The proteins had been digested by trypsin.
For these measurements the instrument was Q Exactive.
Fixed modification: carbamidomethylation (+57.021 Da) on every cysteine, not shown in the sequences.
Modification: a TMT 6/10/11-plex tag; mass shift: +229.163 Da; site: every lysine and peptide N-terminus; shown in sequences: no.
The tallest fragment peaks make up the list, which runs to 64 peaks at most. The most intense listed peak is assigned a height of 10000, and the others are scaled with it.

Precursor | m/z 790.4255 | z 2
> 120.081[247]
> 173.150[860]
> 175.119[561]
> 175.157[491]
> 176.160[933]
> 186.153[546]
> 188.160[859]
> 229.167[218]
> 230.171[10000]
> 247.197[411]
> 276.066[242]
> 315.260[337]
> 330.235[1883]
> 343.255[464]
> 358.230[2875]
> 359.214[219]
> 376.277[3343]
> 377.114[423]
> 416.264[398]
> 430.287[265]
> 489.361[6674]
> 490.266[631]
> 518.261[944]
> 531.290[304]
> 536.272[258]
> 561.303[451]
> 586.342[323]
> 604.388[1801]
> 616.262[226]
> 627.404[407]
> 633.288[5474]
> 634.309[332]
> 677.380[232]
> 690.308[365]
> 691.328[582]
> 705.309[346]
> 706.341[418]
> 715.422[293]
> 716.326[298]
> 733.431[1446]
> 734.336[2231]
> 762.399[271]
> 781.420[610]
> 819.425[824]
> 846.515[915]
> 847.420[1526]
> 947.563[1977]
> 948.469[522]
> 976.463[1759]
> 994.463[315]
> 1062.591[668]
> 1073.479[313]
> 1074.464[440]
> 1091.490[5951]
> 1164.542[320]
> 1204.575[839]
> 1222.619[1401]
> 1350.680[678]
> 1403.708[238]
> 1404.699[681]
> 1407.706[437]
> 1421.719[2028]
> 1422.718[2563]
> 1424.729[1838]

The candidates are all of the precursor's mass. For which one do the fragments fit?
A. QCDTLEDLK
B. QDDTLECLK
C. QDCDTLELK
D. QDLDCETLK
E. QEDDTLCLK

A, sequence QCDTLEDLK. Looking at matched b and y ions, we get 16 for A, 6 for B, 8 for C, 7 for D and 6 for E.

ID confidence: 99%
Peak assignments:
intact tag	230.171
y2	489.361
b7	1091.490
b3	633.288
y1	376.277
b1	358.230
b4	734.336
y6	947.563
a1	330.235
y3	604.388
b6	976.463
b5	847.420
y4	733.431
y8	1222.619
b2	518.261
y5	846.515
b8	1204.575
a5	819.425
y7	1062.591
a2	490.266
p-H2O 2+	781.420
a6	948.469
b7-NH3	1074.464
int. CDT	377.114
a4	706.341
b7-H2O	1073.479
b4-H2O	716.326
y4-H2O	715.422
int. CD	276.066
b3-NH3	616.262